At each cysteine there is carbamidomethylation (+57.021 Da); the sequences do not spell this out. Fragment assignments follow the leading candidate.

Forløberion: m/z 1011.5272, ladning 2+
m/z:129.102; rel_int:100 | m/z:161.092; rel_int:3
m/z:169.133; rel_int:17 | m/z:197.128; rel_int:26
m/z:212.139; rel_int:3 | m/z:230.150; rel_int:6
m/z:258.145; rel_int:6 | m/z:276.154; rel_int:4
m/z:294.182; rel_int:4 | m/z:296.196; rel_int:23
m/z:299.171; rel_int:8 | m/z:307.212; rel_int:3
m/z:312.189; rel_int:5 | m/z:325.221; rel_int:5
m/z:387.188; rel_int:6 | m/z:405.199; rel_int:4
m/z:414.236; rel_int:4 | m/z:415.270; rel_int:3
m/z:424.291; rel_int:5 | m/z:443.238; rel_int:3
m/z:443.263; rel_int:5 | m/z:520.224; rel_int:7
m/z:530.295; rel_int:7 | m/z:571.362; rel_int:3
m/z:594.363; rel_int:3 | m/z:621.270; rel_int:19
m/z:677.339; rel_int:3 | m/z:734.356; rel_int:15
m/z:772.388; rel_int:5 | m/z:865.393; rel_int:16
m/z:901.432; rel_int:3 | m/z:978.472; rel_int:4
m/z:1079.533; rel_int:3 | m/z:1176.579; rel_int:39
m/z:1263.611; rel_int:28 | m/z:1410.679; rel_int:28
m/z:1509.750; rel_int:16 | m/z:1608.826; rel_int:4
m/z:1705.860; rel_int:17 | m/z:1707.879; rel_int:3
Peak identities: 129.102 = y1-H2O, 161.092 = a2, 169.133 = internal PV-CO, 197.128 = internal PV, 212.139 = internal TK-H2O, 230.150 = internal TK, 258.145 = y2-H2O, 276.154 = y2, 294.182 = internal PTL-H2O, 296.196 = internal PVV, 299.171 = b3-H2O, 312.189 = internal PTL, 325.221 = internal KPV, 387.188 = y3-H2O, 405.199 = y3, 414.236 = b4, 424.291 = internal KPVV, 443.263 = internal PVVF, 520.224 = y4, 530.295 = internal PVVFS, 594.363 = b6-H2O, 621.270 = y5, 734.356 = y6, 865.393 = y7, 978.472 = y8, 1079.533 = y9, 1176.579 = y10, 1263.611 = y11, 1410.679 = y12, 1509.750 = y13, 1608.826 = y14, 1705.860 = y15
Leading candidate: STKPVVFSPTLMLTDEEK - secure, 99%
Molecular formula: C90H148N20O30S | Cleavages seen: 14 of 17 | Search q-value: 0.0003 | Observed mass: 2021.040 Da | Residues whose order the peaks leave open: S1-K3, E17-K18

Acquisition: Proteins were digested with trypsin. The peptides were measured on Orbitrap Fusion Lumos.